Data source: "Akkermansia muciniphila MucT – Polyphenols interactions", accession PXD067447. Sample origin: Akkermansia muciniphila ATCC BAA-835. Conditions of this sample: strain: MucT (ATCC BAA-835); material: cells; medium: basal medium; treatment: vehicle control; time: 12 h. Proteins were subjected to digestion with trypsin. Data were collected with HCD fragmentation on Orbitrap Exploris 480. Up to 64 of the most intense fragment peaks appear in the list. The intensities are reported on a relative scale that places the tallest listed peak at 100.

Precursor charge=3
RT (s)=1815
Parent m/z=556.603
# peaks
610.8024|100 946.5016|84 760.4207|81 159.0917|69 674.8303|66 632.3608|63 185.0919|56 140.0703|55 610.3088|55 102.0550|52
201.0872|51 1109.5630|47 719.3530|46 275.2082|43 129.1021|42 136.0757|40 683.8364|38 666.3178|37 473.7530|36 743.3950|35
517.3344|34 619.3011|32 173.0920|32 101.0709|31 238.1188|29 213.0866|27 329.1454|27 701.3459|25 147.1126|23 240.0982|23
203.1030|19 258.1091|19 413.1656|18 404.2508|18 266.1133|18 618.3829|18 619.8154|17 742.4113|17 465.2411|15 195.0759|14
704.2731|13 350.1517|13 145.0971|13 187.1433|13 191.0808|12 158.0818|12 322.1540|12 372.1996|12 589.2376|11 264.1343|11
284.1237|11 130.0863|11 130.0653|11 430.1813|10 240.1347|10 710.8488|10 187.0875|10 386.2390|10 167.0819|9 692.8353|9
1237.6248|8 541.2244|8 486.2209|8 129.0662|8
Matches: {"ETAEQYWQDLEKK": "99%"}
Modifications: none; Source protein: Uncharacterized protein (Amuc_1426, B2UKX5); Residues: 183-195; Species: Akkermansia muciniphila
Identified fragments: 101.0709 (immonium Q) | 102.0550 (a1) | 129.1021 (y1-H2O) | 130.0863 (y1-NH3) | 136.0757 (immonium Y) | 145.0971 (internal TA-CO) | 147.1126 (y1) | 159.0917 (immonium W) | 173.0920 (internal TA) | 201.0872 (internal AE) | 203.1030 (a2) | 213.0866 (b2-H2O) | 240.0982 (internal EQ-H2O) | 258.1091 (internal EQ) | 275.2082 (y2) | 284.1237 (b3-H2O) | 322.1540 (internal YW-CO) | 329.1454 (internal AEQ) | 350.1517 (internal YW) | 372.1996 (y6-NH3++) | 386.2390 (y3-H2O) | 404.2508 (y3) | 413.1656 (b4-H2O) | 465.2411 (y7-NH3++) | 473.7530 (y7++) | 486.2209 (internal QDLE) | 517.3344 (y4) | 541.2244 (b5-H2O) | 610.3088 (y9-H2O++) | 610.8024 (y9-NH3++) | 632.3608 (y5) | 674.8303 (y10-H2O++) | 683.8364 (y10++) | 719.3530 (y11++) | 742.4113 (y6-H2O) | 743.3950 (y6-NH3) | 760.4207 (y6) | 946.5016 (y7) | 1109.5630 (y8) | 1237.6248 (y9)